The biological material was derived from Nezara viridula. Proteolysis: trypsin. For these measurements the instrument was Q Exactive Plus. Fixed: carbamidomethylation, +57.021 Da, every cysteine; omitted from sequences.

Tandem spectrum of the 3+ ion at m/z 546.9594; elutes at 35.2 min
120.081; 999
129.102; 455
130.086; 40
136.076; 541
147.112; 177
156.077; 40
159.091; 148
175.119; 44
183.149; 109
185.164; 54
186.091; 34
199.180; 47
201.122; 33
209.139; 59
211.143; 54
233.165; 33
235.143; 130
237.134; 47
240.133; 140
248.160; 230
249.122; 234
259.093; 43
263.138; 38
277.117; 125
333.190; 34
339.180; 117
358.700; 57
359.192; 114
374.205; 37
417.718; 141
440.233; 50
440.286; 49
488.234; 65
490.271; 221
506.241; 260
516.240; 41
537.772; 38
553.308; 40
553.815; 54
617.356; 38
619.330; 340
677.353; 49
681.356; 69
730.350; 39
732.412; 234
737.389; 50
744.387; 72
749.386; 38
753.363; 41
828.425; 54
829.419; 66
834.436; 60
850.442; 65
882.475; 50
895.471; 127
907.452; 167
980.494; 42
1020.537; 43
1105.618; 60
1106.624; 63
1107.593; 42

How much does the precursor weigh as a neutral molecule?
Computed: 1637.856 Da. Method: (m/z − 1.00728) × 3.

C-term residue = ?
Lysine, symbol K.

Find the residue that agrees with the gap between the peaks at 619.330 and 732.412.
Gap of 113.082 observed, consistent with residue mass 113.084 for leucine or isoleucine (L/I).

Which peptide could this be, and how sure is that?
FEEKPIYLIEETK
Match probability: 99%
Not ruled out: n/a

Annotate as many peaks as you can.
y1: 147.112
y2: 248.160
y4: 506.241
y5: 619.330
y6: 732.412
y7: 895.471
y9: 1105.618
y9^2: 553.308
y10^2: 617.356
b2: 277.117
b6: 744.387
b7: 907.452
b8: 1020.537
y1-H2O: 129.102
y1-NH3: 130.086
y3-H2O: 359.192
y4-H2O: 488.234
y12-H2O^2: 737.389
b4-H2O: 516.240
a2: 249.122
int(PI-CO): 183.149
int(PI): 211.143
int(EE): 259.093
int(PIY): 374.205
immonium F: 120.081
immonium Y: 136.076
y9^2 iso1: 553.815
y9 iso1: 1106.624

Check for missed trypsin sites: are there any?
No missed sites.

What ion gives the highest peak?
That's immonium F at m/z 120.081, in other words the immonium ion of phenylalanine.

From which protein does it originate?
m7GpppX diphosphatase (NEZAVI_LOCUS236, A0A9P0H0J9), residues 151 to 163.